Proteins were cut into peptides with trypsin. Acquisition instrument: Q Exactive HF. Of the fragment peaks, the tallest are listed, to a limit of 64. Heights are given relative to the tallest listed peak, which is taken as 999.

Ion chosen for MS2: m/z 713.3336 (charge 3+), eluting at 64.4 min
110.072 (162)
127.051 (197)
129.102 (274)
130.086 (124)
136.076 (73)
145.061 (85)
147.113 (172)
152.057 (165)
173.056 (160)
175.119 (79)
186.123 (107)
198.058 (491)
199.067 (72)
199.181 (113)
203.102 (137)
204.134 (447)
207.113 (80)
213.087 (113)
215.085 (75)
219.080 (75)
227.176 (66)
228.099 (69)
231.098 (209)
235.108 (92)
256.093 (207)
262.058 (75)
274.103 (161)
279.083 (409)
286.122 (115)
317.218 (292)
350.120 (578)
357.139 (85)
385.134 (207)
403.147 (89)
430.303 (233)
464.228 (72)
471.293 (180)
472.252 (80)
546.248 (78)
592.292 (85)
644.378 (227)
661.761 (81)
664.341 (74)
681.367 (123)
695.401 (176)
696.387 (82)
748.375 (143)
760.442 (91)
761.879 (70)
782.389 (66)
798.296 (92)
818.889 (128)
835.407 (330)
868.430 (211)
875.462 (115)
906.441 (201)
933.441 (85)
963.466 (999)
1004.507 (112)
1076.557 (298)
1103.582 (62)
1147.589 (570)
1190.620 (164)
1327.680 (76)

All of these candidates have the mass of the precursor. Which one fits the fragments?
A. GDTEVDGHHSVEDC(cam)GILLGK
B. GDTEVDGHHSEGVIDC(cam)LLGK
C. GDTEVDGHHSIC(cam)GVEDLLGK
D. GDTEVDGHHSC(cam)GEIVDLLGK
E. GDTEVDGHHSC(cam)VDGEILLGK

Select A (GDTEVDGHHSVEDC(cam)GILLGK). b and y ion matches: 17 for A, 13 for B, 13 for C, 13 for D and 14 for E.

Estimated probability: 99%
Fragment ions: imm H 110.072 | y1-H2O 129.102 | y1-NH3 130.086 | a2 145.061 | y1 147.113 | b2 173.056 | y2-H2O 186.123 | y2 204.134 | b3-H2O 256.093 | b3 274.103 | y3 317.218 | b4-H2O 385.134 | b4 403.147 | y4 430.303 | y12^2+ 664.341 | y7 760.442 | b15^2+ 798.296 | y15^2+ 818.889 | y16^2+ 868.430 | y8 875.462 | y9 1004.507 | y10 1103.582 | y11 1190.620 | y12 1327.680